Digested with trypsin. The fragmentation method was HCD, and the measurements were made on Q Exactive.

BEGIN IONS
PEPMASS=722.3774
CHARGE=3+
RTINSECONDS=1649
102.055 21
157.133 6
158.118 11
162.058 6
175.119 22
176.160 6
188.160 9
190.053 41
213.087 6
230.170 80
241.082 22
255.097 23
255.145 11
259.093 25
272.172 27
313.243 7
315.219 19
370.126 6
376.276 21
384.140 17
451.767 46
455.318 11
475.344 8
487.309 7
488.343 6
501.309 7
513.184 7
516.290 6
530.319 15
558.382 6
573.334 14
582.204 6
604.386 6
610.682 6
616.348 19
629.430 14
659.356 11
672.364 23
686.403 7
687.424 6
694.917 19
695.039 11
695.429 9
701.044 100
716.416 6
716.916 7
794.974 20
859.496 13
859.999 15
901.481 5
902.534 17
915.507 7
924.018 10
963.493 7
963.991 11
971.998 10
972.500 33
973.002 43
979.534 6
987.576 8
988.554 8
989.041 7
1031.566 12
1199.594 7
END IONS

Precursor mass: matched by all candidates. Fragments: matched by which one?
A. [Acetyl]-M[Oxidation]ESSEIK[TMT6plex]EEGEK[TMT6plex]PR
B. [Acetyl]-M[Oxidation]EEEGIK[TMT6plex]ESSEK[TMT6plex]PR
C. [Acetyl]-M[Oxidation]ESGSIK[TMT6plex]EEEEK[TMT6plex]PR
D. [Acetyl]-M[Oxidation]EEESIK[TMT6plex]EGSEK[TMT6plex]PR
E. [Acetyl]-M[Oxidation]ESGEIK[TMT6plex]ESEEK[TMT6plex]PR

Answer: D
Matched b and y ions stand at 7 for A, 9 for B, 7 for C, 13 for D and 7 for E.

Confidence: secure, 99%
Peak identities: 102.055 = imm. E; 162.058 = a1; 175.119 = y1; 190.053 = b1; 230.170 = tag ion; 255.097 = b2-CH4SO; 255.145 = y2-NH3; 272.172 = y2; 315.219 = y3(2+); 384.140 = b3-CH4SO; 451.767 = y6(2+); 513.184 = b4-CH4SO; 516.290 = y7(2+); 558.382 = internal SIK[TMT6plex]; 573.334 = y11(3+); 616.348 = y12(3+); 629.430 = y3; 686.403 = y8-NH3(2+); 687.424 = internal ESIK[TMT6plex]; 694.917 = y8(2+); 701.044 = p-CH4SO(3+); 794.974 = y10(2+); 859.496 = y11(2+); 859.999 = y11(2+) isotope; 902.534 = y6; 915.507 = y12-NH3(2+); 924.018 = y12(2+); 979.534 = y13-H2O(2+); 1031.566 = y7; 1199.594 = b8-CH4SO